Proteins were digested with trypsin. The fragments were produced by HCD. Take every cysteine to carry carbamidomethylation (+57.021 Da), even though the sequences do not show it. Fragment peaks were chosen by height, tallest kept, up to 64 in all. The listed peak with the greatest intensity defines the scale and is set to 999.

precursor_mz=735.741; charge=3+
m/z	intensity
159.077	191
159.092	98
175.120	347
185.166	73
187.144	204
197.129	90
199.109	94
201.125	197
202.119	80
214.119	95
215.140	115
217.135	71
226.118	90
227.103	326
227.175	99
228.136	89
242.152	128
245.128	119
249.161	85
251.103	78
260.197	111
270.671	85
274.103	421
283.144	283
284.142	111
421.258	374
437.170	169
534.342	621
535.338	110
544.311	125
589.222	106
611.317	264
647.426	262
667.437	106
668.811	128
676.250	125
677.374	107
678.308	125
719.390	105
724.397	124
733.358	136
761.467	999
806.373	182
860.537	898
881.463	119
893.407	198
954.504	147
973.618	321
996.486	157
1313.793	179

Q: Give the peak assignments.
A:
159.077 → b2
175.120 → y1
199.109 → int PE-CO
214.119 → int VN
227.103 → int PE
227.175 → int LL
228.136 → int NL
242.152 → int LQ
274.103 → b3
421.258 → y3
437.170 → b4
534.342 → y4
535.338 → y9-NH3²⁺
647.426 → y5
678.308 → b6
761.467 → y6
806.373 → b7
860.537 → y7
893.407 → b8
973.618 → y8

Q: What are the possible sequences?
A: SADYLQQSPELLVNLLFVR (confident)